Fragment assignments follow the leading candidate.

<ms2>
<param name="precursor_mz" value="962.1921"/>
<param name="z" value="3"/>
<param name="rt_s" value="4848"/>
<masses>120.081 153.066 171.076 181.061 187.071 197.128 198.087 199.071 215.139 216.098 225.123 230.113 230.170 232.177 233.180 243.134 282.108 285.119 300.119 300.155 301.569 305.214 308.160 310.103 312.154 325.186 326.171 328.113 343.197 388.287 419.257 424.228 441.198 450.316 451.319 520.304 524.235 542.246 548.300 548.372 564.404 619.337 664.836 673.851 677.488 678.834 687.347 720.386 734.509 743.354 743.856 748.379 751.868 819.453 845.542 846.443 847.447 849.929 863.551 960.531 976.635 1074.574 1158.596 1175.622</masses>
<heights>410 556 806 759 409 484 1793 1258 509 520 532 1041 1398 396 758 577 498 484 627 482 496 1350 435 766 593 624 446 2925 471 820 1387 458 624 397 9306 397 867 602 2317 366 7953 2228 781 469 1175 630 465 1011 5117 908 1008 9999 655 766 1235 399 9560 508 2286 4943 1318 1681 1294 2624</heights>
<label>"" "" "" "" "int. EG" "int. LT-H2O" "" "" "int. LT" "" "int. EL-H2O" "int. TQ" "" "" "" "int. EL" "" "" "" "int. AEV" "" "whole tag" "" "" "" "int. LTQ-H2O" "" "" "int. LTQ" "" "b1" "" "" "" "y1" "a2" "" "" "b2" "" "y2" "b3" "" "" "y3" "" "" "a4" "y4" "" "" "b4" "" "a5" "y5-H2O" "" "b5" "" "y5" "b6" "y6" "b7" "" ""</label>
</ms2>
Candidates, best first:
- (+304.21)-NEAEVINM(+15.99)SEELTQLEGILK(+304.21) - 90%
Elemental formula: C112[13C]14H212N26[15N]4O43S; Monoisotopic mass: 2883.5396 Da; Cleavages seen: 13 of 19; Species: Rattus norvegicus

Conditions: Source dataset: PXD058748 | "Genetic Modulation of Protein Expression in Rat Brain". Taxonomy: Rattus norvegicus. Sample conditions: material: whole brain. Cleavage enzyme: trypsin. Instrument and fragmentation method: Orbitrap Fusion, HCD.